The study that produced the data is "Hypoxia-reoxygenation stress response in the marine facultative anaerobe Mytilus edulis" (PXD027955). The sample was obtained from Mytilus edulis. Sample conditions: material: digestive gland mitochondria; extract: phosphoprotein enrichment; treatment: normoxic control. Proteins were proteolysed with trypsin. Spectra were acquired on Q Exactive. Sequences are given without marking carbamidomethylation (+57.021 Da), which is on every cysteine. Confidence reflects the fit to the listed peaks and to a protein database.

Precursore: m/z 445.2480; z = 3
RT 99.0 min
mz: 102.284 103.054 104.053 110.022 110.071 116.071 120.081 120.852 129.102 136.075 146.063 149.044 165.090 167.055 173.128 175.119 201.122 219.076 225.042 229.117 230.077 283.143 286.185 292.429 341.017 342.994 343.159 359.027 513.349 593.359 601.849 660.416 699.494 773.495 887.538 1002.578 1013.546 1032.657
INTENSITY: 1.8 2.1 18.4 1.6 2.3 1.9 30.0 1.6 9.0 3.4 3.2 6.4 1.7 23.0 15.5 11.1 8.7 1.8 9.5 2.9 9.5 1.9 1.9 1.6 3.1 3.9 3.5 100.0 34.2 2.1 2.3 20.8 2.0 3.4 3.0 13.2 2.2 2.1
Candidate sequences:
1. MSIDNIFPLKR, 99%
Theoretical neutral mass: 1332.7224 Da; Cleavages seen: 8 of 10; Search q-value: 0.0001; Species: Mytilus edulis; Residues the ladder does not order: P8-K10
Peak assignments: immonium M at 104.053; immonium F at 120.081; y1 at 175.119; b2 at 219.076; y2-NH3 at 286.185; IDN internal at 343.159; y4 at 513.349; y10++ at 601.849; y5 at 660.416; y6 at 773.495; y7 at 887.538; y8 at 1002.578